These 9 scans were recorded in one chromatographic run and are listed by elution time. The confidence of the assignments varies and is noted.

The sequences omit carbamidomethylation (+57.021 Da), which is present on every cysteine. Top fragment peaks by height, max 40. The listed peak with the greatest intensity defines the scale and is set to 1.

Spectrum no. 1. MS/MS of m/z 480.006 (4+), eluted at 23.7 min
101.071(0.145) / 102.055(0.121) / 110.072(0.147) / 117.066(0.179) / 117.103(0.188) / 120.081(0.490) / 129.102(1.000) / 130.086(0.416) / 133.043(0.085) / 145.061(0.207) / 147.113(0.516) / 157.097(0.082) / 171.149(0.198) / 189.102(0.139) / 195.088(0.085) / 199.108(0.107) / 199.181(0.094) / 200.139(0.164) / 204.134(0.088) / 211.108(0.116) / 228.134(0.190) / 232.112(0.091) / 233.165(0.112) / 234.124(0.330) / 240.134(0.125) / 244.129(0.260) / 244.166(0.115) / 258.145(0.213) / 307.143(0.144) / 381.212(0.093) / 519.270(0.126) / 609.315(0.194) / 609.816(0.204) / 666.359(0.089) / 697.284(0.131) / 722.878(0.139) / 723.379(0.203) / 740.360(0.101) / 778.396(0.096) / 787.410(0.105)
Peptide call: SGVVQNIGQRSKEEQQK isolated at M+2, probability 90%
Theoretical neutral mass: 1913.9919 Da; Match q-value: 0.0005; Order not shown by the fragments: S1-G2, V4-Q5, N6-I7, G8-Q16
Peak labels:
101.071(0.145) immonium Q / 102.055(0.121) immonium E / 110.072(0.147) ? / 117.066(0.179) a2 / 117.103(0.188) ? / 120.081(0.490) ? / 129.102(1.000) y1-H2O / 130.086(0.416) y1-NH3 / 133.043(0.085) ? / 145.061(0.207) b2 / 147.113(0.516) y1 / 157.097(0.082) ? / 171.149(0.198) ? / 189.102(0.139) ? / 195.088(0.085) ? / 199.108(0.107) ? / 199.181(0.094) ? / 200.139(0.164) ? / 204.134(0.088) ? / 211.108(0.116) ? / 228.134(0.190) ? / 232.112(0.091) ? / 233.165(0.112) ? / 234.124(0.330) ? / 240.134(0.125) ? / 244.129(0.260) b3 / 244.166(0.115) ? / 258.145(0.213) y2-NH3 / 307.143(0.144) ? / 381.212(0.093) ? / 519.270(0.126) ? / 609.315(0.194) y10++ / 609.816(0.204) y10++ isotope / 666.359(0.089) ? / 697.284(0.131) ? / 722.878(0.139) y12++ / 723.379(0.203) y12++ isotope / 740.360(0.101) ? / 778.396(0.096) y13-NH3++ / 787.410(0.105) ?

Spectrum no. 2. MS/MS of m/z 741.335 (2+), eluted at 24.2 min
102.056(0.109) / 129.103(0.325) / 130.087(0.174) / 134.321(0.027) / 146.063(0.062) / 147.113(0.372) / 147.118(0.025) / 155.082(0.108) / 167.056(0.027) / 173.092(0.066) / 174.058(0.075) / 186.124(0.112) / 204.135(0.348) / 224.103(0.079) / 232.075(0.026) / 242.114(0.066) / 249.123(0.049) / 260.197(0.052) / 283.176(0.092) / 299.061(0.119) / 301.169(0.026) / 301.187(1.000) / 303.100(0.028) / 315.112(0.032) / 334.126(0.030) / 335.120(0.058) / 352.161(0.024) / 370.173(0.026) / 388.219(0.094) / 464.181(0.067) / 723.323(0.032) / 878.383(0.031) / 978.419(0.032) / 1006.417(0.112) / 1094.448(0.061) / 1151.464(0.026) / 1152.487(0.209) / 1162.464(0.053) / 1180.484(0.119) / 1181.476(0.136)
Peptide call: [Carbamyl]-METRESTESSPGK, probability 40%
Peak labels:
102.056(0.109) immonium E / 129.103(0.325) y1-H2O / 130.087(0.174) y1-NH3 / 134.321(0.027) ? / 146.063(0.062) ? / 147.113(0.372) y1 / 147.118(0.025) ? / 155.082(0.108) int PG / 167.056(0.027) ? / 173.092(0.066) ? / 174.058(0.075) ? / 186.124(0.112) y2-H2O / 204.135(0.348) y2 / 224.103(0.079) int SPG-H2O / 232.075(0.026) ? / 242.114(0.066) int SPG / 249.123(0.049) ? / 260.197(0.052) ? / 283.176(0.092) y3-H2O / 299.061(0.119) ? / 301.169(0.026) ? / 301.187(1.000) y3 / 303.100(0.028) ? / 315.112(0.032) ? / 334.126(0.030) ? / 335.120(0.058) ? / 352.161(0.024) ? / 370.173(0.026) ? / 388.219(0.094) y4 / 464.181(0.067) ? / 723.323(0.032) ? / 878.383(0.031) ? / 978.419(0.032) ? / 1006.417(0.112) ? / 1094.448(0.061) b9 / 1151.464(0.026) ? / 1152.487(0.209) ? / 1162.464(0.053) ? / 1180.484(0.119) ? / 1181.476(0.136) b10

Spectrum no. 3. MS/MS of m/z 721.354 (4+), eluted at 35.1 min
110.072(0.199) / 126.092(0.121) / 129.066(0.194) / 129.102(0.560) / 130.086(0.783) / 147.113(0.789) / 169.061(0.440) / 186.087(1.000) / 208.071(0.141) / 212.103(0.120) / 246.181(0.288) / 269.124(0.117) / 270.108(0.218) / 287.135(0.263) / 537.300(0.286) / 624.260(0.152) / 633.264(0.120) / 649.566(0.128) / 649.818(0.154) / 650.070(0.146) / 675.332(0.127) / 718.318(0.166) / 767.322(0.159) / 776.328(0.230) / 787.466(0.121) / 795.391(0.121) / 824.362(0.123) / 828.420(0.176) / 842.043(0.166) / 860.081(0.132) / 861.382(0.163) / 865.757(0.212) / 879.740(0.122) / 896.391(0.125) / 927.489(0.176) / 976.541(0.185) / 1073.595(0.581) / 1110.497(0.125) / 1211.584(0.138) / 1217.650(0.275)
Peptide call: GQTPNHNQRDGDSGSLGSPSASRESLVK isolated at M+1, probability 90%
Theoretical neutral mass: 2880.3710 Da; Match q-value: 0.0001; Order not shown by the fragments: G1-Q2, P4-N5, H6-S15, S20-L26
Peak labels:
110.072(0.199) immonium H / 126.092(0.121) ? / 129.066(0.194) ? / 129.102(0.560) y1-H2O / 130.086(0.783) y1-NH3 / 147.113(0.789) y1 / 169.061(0.440) b2-NH3 / 186.087(1.000) b2 / 208.071(0.141) ? / 212.103(0.120) int PN / 246.181(0.288) y2 / 269.124(0.117) b3-H2O / 270.108(0.218) b3-NH3 / 287.135(0.263) b3 / 537.300(0.286) y10++ / 624.260(0.152) ? / 633.264(0.120) ? / 649.566(0.128) y25++++ / 649.818(0.154) y25++++ isotope / 650.070(0.146) y25++++ 2nd isotope / 675.332(0.127) ? / 718.318(0.166) ? / 767.322(0.159) b15-H2O++ / 776.328(0.230) b15++ / 787.466(0.121) ? / 795.391(0.121) y23+++ / 824.362(0.123) b16-NH3++ / 828.420(0.176) ? / 842.043(0.166) ? / 860.081(0.132) ? / 861.382(0.163) b17++ / 865.757(0.212) y25+++ / 879.740(0.122) ? / 896.391(0.125) b18-NH3++ / 927.489(0.176) ? / 976.541(0.185) y9 / 1073.595(0.581) y10 / 1110.497(0.125) ? / 1211.584(0.138) ? / 1217.650(0.275) y12

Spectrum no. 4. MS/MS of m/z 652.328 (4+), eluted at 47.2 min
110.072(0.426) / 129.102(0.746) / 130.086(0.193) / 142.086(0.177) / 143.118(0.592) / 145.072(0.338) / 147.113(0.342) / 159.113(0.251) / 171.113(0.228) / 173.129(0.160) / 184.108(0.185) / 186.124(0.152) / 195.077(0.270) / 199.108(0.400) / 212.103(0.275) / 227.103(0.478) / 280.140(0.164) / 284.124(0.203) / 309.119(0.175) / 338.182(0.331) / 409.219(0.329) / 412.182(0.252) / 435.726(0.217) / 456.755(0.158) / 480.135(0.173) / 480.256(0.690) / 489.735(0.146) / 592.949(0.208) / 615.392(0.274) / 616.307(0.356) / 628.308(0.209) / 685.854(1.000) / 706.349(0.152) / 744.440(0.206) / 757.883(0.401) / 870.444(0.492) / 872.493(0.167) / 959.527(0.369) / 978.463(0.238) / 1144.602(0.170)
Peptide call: TVHAAPETNGIGSPEGQSQEAQLRK isolated at M+1, probability 98%
Theoretical neutral mass: 2604.2892 Da; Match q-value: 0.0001; Order not shown by the fragments: T1-H3, P6-E7, T8-G10, G12-S13, P14-E15, G16-Q17, A21-R24
Peak labels:
110.072(0.426) immonium H / 129.102(0.746) y1-H2O / 130.086(0.193) y1-NH3 / 142.086(0.177) ? / 143.118(0.592) int GI-CO / 145.072(0.338) ? / 147.113(0.342) y1 / 159.113(0.251) ? / 171.113(0.228) int GI / 173.129(0.160) a2 / 184.108(0.185) ? / 186.124(0.152) ? / 195.077(0.270) ? / 199.108(0.400) int PE-CO / 212.103(0.275) ? / 227.103(0.478) int PE / 280.140(0.164) int HAA / 284.124(0.203) int PEG / 309.119(0.175) ? / 338.182(0.331) b3 / 409.219(0.329) b4 / 412.182(0.252) int PEGQ / 435.726(0.217) ? / 456.755(0.158) ? / 480.135(0.173) ? / 480.256(0.690) b5 / 489.735(0.146) b10++ / 592.949(0.208) ? / 615.392(0.274) y5 / 616.307(0.356) ? / 628.308(0.209) ? / 685.854(1.000) y12++ / 706.349(0.152) b7 / 744.440(0.206) y6 / 757.883(0.401) y14++ / 870.444(0.492) ? / 872.493(0.167) y7 / 959.527(0.369) y8 / 978.463(0.238) b10 / 1144.602(0.170) y10

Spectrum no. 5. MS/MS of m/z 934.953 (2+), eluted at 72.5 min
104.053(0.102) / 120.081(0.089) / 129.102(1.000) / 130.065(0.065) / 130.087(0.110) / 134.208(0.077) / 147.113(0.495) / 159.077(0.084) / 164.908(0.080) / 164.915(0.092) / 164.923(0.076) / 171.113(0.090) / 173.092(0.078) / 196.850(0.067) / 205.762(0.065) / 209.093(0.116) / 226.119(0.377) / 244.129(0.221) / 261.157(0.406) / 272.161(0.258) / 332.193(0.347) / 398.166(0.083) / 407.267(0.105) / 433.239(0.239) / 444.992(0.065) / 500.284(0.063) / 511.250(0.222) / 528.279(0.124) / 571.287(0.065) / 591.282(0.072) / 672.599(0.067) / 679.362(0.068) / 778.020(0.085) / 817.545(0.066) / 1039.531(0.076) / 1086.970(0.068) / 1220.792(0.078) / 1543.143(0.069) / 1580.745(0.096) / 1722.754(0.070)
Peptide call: TGLENAQDRFATMTANK isolated at M+1, probability 90%
Theoretical neutral mass: 1866.8894 Da; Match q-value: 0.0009; Order not shown by the fragments: T1-G2, E4-D8, R9-M13
Peak labels:
104.053(0.102) immonium M / 120.081(0.089) immonium F / 129.102(1.000) y1-H2O / 130.065(0.065) ? / 130.087(0.110) y1-NH3 / 134.208(0.077) ? / 147.113(0.495) y1 / 159.077(0.084) b2 / 164.908(0.080) ? / 164.915(0.092) ? / 164.923(0.076) ? / 171.113(0.090) ? / 173.092(0.078) ? / 196.850(0.067) ? / 205.762(0.065) ? / 209.093(0.116) ? / 226.119(0.377) ? / 244.129(0.221) y2-NH3 / 261.157(0.406) y2 / 272.161(0.258) b3 / 332.193(0.347) y3 / 398.166(0.083) ? / 407.267(0.105) ? / 433.239(0.239) y4 / 444.992(0.065) ? / 500.284(0.063) ? / 511.250(0.222) ? / 528.279(0.124) ? / 571.287(0.065) ? / 591.282(0.072) ? / 672.599(0.067) ? / 679.362(0.068) ? / 778.020(0.085) ? / 817.545(0.066) ? / 1039.531(0.076) y9 / 1086.970(0.068) ? / 1220.792(0.078) ? / 1543.143(0.069) ? / 1580.745(0.096) ? / 1722.754(0.070) ?

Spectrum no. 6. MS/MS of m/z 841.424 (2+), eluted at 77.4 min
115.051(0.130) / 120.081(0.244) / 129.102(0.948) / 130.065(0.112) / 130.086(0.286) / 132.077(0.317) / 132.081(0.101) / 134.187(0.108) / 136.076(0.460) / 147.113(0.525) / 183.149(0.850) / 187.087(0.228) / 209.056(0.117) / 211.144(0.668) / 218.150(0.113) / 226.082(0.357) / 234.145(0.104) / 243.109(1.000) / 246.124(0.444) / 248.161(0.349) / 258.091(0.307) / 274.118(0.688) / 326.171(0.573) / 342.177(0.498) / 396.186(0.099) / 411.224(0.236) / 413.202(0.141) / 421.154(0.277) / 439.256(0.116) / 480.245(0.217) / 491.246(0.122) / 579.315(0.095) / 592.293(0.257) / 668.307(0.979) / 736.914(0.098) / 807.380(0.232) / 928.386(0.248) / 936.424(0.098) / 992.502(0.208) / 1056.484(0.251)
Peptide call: LPLDSVKMEPCYTK isolated at M+1, probability 99%
Theoretical neutral mass: 1679.8263 Da; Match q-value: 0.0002; Order not shown by the fragments: L1-P2, L3-D4, S5-V6, M8-E9, P10-C11
Peak labels:
115.051(0.130) ? / 120.081(0.244) ? / 129.102(0.948) y1-H2O / 130.065(0.112) ? / 130.086(0.286) y1-NH3 / 132.077(0.317) ? / 132.081(0.101) ? / 134.187(0.108) ? / 136.076(0.460) immonium Y / 147.113(0.525) y1 / 183.149(0.850) a2 / 187.087(0.228) ? / 209.056(0.117) ? / 211.144(0.668) b2 / 218.150(0.113) ? / 226.082(0.357) ? / 234.145(0.104) ? / 243.109(1.000) ? / 246.124(0.444) ? / 248.161(0.349) y2 / 258.091(0.307) ? / 274.118(0.688) ? / 326.171(0.573) int PLD / 342.177(0.498) ? / 396.186(0.099) ? / 411.224(0.236) y3 / 413.202(0.141) int PLDS / 421.154(0.277) int PCY / 439.256(0.116) b4 / 480.245(0.217) ? / 491.246(0.122) ? / 579.315(0.095) ? / 592.293(0.257) ? / 668.307(0.979) y5 / 736.914(0.098) ? / 807.380(0.232) ? / 928.386(0.248) y7 / 936.424(0.098) ? / 992.502(0.208) ? / 1056.484(0.251) y8

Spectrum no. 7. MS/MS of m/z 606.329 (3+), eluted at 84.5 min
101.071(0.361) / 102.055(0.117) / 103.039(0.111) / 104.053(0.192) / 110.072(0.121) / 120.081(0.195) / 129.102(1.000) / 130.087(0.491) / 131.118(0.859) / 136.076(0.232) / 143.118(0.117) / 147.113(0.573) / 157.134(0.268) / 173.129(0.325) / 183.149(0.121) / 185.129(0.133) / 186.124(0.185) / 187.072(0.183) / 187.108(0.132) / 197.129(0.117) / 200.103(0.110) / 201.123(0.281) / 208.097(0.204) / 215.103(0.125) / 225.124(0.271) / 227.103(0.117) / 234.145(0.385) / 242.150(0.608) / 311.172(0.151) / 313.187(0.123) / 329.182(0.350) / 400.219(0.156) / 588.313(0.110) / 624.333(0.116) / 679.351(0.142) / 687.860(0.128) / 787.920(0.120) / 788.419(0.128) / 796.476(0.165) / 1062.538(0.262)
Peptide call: LQSLQALSCTRNPLSK isolated at M+1, probability 90%
Theoretical neutral mass: 1814.9673 Da; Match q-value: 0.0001; Order not shown by the fragments: L1-Q2, Q5-A6, S8-L14
Peak labels:
101.071(0.361) immonium Q / 102.055(0.117) ? / 103.039(0.111) ? / 104.053(0.192) ? / 110.072(0.121) ? / 120.081(0.195) ? / 129.102(1.000) y1-H2O / 130.087(0.491) y1-NH3 / 131.118(0.859) ? / 136.076(0.232) ? / 143.118(0.117) ? / 147.113(0.573) y1 / 157.134(0.268) ? / 173.129(0.325) ? / 183.149(0.121) ? / 185.129(0.133) ? / 186.124(0.185) ? / 187.072(0.183) ? / 187.108(0.132) ? / 197.129(0.117) ? / 200.103(0.110) ? / 201.123(0.281) ? / 208.097(0.204) ? / 215.103(0.125) ? / 225.124(0.271) b2-NH3 / 227.103(0.117) ? / 234.145(0.385) y2 / 242.150(0.608) b2 / 311.172(0.151) b3-H2O / 313.187(0.123) int LQA / 329.182(0.350) b3 / 400.219(0.156) int SLQA / 588.313(0.110) y10++ / 624.333(0.116) b6-NH3 / 679.351(0.142) y12-NH3++ / 687.860(0.128) y12++ / 787.920(0.120) y14++ / 788.419(0.128) y14++ isotope / 796.476(0.165) ? / 1062.538(0.262) y9

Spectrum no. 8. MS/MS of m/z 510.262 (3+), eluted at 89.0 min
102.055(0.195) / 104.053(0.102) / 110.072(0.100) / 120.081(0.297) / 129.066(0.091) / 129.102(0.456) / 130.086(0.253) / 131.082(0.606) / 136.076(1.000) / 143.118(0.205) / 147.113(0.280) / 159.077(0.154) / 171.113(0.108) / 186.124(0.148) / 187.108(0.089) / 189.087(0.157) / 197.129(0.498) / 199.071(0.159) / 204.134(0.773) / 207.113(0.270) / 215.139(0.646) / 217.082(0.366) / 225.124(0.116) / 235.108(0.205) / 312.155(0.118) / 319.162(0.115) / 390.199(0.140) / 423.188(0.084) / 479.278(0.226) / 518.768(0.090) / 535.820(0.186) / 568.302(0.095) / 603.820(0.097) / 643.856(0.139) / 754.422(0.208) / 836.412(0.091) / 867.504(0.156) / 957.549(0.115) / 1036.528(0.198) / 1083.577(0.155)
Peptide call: SAYAVSLLRECMK isolated at M+1, probability 99%
Theoretical neutral mass: 1526.7585 Da; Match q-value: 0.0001; Order not shown by the fragments: S1-A2, S6-L7, L8-M12
Peak labels:
102.055(0.195) immonium E / 104.053(0.102) immonium M / 110.072(0.100) ? / 120.081(0.297) ? / 129.066(0.091) ? / 129.102(0.456) y1-H2O / 130.086(0.253) y1-NH3 / 131.082(0.606) a2 / 136.076(1.000) immonium Y / 143.118(0.205) ? / 147.113(0.280) y1 / 159.077(0.154) b2 / 171.113(0.108) ? / 186.124(0.148) ? / 187.108(0.089) ? / 189.087(0.157) ? / 197.129(0.498) ? / 199.071(0.159) ? / 204.134(0.773) ? / 207.113(0.270) ? / 215.139(0.646) ? / 217.082(0.366) ? / 225.124(0.116) ? / 235.108(0.205) ? / 312.155(0.118) ? / 319.162(0.115) ? / 390.199(0.140) ? / 423.188(0.084) ? / 479.278(0.226) ? / 518.768(0.090) y8++ / 535.820(0.186) ? / 568.302(0.095) y9++ / 603.820(0.097) y10++ / 643.856(0.139) ? / 754.422(0.208) ? / 836.412(0.091) y6 / 867.504(0.156) ? / 957.549(0.115) ? / 1036.528(0.198) y8 / 1083.577(0.155) ?

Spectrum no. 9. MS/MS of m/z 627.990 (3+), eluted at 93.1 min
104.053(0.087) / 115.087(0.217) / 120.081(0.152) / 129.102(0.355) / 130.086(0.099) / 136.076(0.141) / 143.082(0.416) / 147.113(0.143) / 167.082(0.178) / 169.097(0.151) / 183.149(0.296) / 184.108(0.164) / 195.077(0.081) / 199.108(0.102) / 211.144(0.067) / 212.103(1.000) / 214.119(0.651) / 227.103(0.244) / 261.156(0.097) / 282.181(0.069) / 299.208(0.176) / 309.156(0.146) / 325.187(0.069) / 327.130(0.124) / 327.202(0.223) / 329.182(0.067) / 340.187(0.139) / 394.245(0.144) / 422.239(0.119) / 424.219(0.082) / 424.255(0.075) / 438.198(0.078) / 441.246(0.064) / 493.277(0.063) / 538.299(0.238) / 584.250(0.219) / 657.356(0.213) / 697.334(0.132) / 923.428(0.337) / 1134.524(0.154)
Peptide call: AAALPNPIPNPEICYNK, probability 99%
Theoretical neutral mass: 1880.9455 Da; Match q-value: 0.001; Order not shown by the fragments: P7-I8, P9-N10, P11-E12
Peak labels:
104.053(0.087) ? / 115.087(0.217) a2 / 120.081(0.152) ? / 129.102(0.355) y1-H2O / 130.086(0.099) y1-NH3 / 136.076(0.141) immonium Y / 143.082(0.416) b2 / 147.113(0.143) y1 / 167.082(0.178) ? / 169.097(0.151) ? / 183.149(0.296) int LP-CO / 184.108(0.164) int PN-CO / 195.077(0.081) ? / 199.108(0.102) int PE-CO / 211.144(0.067) int LP / 212.103(1.000) int PN / 214.119(0.651) b3 / 227.103(0.244) int PE / 261.156(0.097) y2 / 282.181(0.069) int ALP / 299.208(0.176) a4 / 309.156(0.146) int PNP / 325.187(0.069) int LPN / 327.130(0.124) ? / 327.202(0.223) b4 / 329.182(0.067) ? / 340.187(0.139) int PEI / 394.245(0.144) ? / 422.239(0.119) int LPNP / 424.219(0.082) y3 / 424.255(0.075) b5 / 438.198(0.078) int PNPE / 441.246(0.064) ? / 493.277(0.063) ? / 538.299(0.238) b6 / 584.250(0.219) y4 / 657.356(0.213) ? / 697.334(0.132) y5 / 923.428(0.337) y7 / 1134.524(0.154) y9

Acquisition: Sample origin: Mus musculus. Sample conditions: fraction: SAX fraction pH 11. Enzyme used for proteolysis: trypsin. How were the ions fragmented? By HCD.